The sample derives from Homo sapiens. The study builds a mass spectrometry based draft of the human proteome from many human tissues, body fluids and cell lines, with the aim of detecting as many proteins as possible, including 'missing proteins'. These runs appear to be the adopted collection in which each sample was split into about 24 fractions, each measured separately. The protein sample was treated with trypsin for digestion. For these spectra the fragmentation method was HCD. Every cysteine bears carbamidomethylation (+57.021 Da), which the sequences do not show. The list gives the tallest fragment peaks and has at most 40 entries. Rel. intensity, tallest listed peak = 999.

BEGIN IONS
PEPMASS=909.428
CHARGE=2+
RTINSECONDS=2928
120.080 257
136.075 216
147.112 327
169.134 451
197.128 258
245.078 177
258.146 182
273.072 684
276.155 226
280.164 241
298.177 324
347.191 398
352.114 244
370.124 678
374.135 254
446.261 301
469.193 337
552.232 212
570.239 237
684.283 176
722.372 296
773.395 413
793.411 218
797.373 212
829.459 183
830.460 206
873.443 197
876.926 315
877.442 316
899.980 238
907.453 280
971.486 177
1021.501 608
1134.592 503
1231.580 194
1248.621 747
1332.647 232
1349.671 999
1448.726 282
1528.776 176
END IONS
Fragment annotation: 147.112 (y1) | 276.155 (y2) | 347.191 (y3) | 446.261 (y4) | 722.372 (y6) | 793.411 (y7) | 907.453 (y8) | 1021.501 (y9) | 1134.592 (y10) | 1248.621 (y11) | 1349.671 (y12) | 1448.726 (y13) | 773.395 (y14^2) | 273.072 (b2) | 370.124 (b3) | 469.193 (b4) | 570.239 (b5) | 684.283 (b6) | 797.373 (b7) | 258.146 (y2-H2O) | 1332.647 (y12-NH3) | 1528.776 (y14-NH3) | 352.114 (b3-H2O) | 552.232 (b5-H2O) | 245.078 (a2) | 169.134 (internal PV-CO) | 197.128 (internal PV) | 280.164 (internal PVT-H2O) | 298.177 (internal PVT) | 120.080 (immonium F)
ID: [Acetyl]-DDPVTNLNNAFEVAEK [firm, 99%]
Monoisotopic mass: 1816.8479 Da | Backbone bonds with an ion: 13 of 15 | Protein's organism: Homo sapiens | Neutral mass: 1816.841 Da | Residues the ladder does not order: D1-D2, F11-E12